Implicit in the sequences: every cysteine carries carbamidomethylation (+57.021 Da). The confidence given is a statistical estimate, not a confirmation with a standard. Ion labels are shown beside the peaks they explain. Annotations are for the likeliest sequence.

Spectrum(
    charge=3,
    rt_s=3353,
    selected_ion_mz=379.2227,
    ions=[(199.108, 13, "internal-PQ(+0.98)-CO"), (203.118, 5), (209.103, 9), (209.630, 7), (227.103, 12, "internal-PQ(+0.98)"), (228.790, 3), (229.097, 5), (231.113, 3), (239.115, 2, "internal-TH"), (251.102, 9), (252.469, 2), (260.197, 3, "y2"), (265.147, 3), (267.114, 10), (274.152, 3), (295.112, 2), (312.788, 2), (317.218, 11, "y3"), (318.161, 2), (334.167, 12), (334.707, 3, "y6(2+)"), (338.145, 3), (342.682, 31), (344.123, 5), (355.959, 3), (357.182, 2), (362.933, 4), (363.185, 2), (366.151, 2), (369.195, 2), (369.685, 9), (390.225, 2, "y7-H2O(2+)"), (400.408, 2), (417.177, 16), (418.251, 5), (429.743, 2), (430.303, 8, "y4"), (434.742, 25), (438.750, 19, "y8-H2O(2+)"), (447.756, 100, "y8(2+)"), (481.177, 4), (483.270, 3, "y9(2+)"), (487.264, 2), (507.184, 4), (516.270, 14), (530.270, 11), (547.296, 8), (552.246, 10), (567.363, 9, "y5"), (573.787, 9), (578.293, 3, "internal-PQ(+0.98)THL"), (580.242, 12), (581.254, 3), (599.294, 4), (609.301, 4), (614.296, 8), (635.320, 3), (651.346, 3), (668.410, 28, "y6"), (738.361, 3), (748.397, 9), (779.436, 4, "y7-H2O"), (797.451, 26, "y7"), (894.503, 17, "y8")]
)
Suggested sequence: LGAPQ(+0.98)THLGLK (confidence 99%)
Modified residues: deamidation on Q5
Molecular formula: C51H86N14O15
Precursor error: +5.8 ppm
Cleavages seen: 8 of 10
Precursor neutral mass: 1134.646 Da
Residues the ladder does not order: L1-G2, L10-K11
Likely also present: M(+15.99)FADYLAHESRR [z=4] - 295.11 is b2, 366.15 is b3, 418.25 is y3, 481.18 is b4, 547.30 is y4

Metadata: The biological material was derived from Homo sapiens. Sample conditions: run type: fraction series; material: cell lysate tryptic digest; method: 2D SCX-RP UHPLC-MS/MS, long gradients; fraction: SCX 100 mM salt step. Peptides were produced with trypsin as the protease. MS2 fragmentation method: HCD.